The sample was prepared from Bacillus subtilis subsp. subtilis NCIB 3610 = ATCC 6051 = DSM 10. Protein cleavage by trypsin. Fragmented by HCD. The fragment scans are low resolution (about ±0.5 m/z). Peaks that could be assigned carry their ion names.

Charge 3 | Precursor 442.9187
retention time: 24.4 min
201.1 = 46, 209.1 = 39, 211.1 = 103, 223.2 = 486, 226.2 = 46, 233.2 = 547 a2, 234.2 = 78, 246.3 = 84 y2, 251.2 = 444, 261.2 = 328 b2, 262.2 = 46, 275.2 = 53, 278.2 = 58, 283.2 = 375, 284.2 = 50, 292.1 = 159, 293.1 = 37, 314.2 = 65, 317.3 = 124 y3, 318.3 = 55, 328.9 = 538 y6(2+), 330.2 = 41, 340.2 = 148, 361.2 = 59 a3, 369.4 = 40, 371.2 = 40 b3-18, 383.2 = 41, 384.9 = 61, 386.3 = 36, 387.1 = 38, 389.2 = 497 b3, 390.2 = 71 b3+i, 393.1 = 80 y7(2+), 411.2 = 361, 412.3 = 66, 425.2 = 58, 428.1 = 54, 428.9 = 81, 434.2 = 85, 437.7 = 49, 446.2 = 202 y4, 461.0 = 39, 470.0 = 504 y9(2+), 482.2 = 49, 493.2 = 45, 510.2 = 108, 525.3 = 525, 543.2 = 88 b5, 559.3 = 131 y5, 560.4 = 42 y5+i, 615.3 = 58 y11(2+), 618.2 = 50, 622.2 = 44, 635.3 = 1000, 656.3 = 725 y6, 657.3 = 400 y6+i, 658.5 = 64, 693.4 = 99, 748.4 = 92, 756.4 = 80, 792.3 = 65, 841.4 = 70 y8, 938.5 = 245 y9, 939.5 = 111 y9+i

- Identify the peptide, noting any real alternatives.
  PYQPGKPIEAVK
Reliability: 0.99

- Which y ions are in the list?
  y2, y3, y4, y5, y6, y7, y8, y9 and y11.

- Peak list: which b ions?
  b2, b3 and b5.